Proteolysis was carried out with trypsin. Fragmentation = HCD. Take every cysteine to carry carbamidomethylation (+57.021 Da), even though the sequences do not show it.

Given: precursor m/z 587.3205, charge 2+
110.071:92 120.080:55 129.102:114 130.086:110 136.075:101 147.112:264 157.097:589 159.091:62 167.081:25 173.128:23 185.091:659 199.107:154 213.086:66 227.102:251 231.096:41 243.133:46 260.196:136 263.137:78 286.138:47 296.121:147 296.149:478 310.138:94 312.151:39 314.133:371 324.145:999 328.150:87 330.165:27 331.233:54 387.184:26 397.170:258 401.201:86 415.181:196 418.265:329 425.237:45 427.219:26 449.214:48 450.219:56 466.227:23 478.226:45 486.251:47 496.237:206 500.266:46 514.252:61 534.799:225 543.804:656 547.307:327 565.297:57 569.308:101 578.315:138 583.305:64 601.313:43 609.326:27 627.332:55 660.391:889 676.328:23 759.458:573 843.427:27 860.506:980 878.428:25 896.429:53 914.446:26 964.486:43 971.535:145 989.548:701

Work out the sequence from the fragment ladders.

The neutral mass of the precursor (m/z 587.3205, 2+) is 1172.626 Da.

The y series goes from the C-terminus, and its starting value is water plus a proton (19.018):
y1 147.112: +128.094 = K
y2 260.196: +113.084 = L/I
y3 331.233: +71.037 = A
y4 418.265: +87.032 = S
y5 547.307: +129.042 = a gap consistent with E
y6 660.391: +113.084 = L/I
y7 759.458: +99.067 = V
y8 860.506: +101.048 = T
y9 989.548: +129.042 = E
Interval from the last y ion to the full peptide (MH+): 184.09 = perhaps P + S (order unknown)

b series, N-terminal residue first, counted from a proton (1.007):
b2 185.091: +184.084 = perhaps P + S (order unknown)
b3 314.133: +129.042 = E
b4 415.181: +101.048 = T
b5 514.252: +99.071 = V
b6 627.332: +113.080 = L/I
b? 914.446: +287.114 = perhaps T + W (order unknown)
Step from the last b ion to MH+ less water: 241.18 = perhaps K + L/I (order unknown)

Together the steps give (184.084 Da)ETVL(129.042 Da)SALK, with each open stretch written as its mass. I and L are not distinguished.

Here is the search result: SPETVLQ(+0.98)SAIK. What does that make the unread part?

Gap 184.084 -> SP (184.085)
Gap 129.042 -> Q(+0.98) (129.043)
Total: 1172.629 Da calculated, 1172.626 Da from the precursor.

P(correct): 99%
Matched peaks: y8 = 860.506 | y6 = 660.391 | y9 = 989.548 | b2 = 185.091 | y10 2+ = 543.804 | a2 = 157.097 | y7 = 759.458 | b3 = 314.133 | y4 = 418.265 | y5 = 547.307 | y1 = 147.112 | b4-H2O = 397.170 | internal PE = 227.102 | y10-H2O 2+ = 534.799 | b5-H2O = 496.237 | b4 = 415.181 | internal PE-CO = 199.107 | b3-H2O = 296.121 | y9-H2O = 971.535 | prec-H2O 2+ = 578.315 | y2 = 260.196 | y1-H2O = 129.102 | y1-NH3 = 130.086 | internal PET-H2O = 310.138 | internal PET = 328.150 | internal LQ(+0.98)SA = 401.201 | internal ET-H2O = 213.086 | b5 = 514.252 | b6 = 627.332 | y3 = 331.233 | b9-H2O = 896.429 | a5 = 486.251 | a3 = 286.138 | internal LQ(+0.98) = 243.133 | internal ET = 231.096 | internal ETV = 330.165 | b6-H2O = 609.326 | a4 = 387.184 | internal PETV = 427.219 | b9 = 914.446 | b2-H2O = 167.081